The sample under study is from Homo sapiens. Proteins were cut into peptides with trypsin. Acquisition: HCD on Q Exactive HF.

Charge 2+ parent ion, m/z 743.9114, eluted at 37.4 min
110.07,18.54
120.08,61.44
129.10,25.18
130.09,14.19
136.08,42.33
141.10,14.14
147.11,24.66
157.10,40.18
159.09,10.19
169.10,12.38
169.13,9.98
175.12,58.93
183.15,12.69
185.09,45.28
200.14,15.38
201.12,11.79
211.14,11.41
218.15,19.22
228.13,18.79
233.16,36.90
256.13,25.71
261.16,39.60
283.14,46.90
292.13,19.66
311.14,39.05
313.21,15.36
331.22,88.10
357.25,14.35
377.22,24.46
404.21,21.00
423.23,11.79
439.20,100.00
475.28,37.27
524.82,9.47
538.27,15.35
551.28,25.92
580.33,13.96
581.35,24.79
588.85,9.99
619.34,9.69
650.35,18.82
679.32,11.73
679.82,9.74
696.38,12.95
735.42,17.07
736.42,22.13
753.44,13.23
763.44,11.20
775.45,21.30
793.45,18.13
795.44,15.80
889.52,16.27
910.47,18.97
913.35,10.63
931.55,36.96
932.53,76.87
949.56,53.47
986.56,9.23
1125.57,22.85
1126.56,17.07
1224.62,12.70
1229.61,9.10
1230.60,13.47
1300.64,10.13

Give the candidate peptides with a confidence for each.
FYQVPVPLPDRR
Conf.: 0.99

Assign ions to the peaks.
b3 439.20; y2 331.22; y8-NH3 932.53; immonium F 120.08; y1 175.12; y8 949.56; a2 283.14; immonium Y 136.08; b2 311.14; y8++ 475.28; y8-H2O 931.55; y6++ 377.22; internal-YQ 292.13; internal-QV 228.13; y6-H2O 735.42; internal-QV-CO 200.14; y2-H2O 313.21; b4 538.27; y10-NH3++ 580.33; y6 753.44; internal-PL-CO 183.15; internal-PLPD 423.23; internal-PL 211.14; y10++ 588.85; internal-PVPLPD 619.34; y9++ 524.82

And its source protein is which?
Small ribosomal subunit protein uS7m (MRPS7, Q9Y2R9), residues 167 to 178.

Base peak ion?
m/z 439.20 is b3: the first 3 residues (FYQ), charge 1+.